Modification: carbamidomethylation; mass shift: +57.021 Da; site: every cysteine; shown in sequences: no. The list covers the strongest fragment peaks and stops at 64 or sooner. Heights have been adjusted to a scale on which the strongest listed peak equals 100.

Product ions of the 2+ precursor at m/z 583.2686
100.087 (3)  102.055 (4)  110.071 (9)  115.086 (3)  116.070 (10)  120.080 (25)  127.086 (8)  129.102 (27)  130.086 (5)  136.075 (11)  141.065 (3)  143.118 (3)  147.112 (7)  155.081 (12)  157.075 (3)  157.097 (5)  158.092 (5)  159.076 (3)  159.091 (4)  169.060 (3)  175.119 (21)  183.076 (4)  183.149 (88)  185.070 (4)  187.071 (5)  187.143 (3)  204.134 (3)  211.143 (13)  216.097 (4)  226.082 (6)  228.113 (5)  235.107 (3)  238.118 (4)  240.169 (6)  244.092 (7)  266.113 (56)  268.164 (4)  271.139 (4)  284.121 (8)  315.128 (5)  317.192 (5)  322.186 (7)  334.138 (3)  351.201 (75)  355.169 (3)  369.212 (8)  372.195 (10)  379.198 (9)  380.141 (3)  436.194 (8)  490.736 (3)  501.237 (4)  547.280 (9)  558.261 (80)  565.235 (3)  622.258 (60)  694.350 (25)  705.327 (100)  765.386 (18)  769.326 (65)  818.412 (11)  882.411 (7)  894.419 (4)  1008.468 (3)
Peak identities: 102.055 (a1), 120.080 (immonium F), 158.092 (y1-NH3), 159.076 (a2), 169.060 (b2-H2O), 175.119 (y1), 187.071 (b2), 266.113 (b3-H2O), 268.164 (GPL internal), 284.121 (b3), 334.138 (FGE internal), 372.195 (y3-CH4SO), 379.198 (b4-H2O), 436.194 (y3), 501.237 (y4-CH4SO), 558.261 (y5-CH4SO), 565.235 (y4), 622.258 (y5), 705.327 (y6-CH4SO), 769.326 (y6), 818.412 (y7-CH4SO), 882.411 (y7)
Leading candidate: EGPLFGENM[+15.9949]R [very strong]
Calculated monoisotopic mass: 1164.5234 Da | Mass error: -0.6 ppm | Bonds covered: 7 of 9 | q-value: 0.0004

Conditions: The biological material was derived from Saccharomycopsis capsularis. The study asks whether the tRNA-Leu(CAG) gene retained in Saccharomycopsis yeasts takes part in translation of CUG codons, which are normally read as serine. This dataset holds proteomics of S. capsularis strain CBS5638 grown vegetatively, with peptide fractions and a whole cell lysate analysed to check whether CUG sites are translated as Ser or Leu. Proteins were subjected to digestion with trypsin. The instrument in this experiment was Q Exactive. Note that fragments of known charge are reported as if singly charged.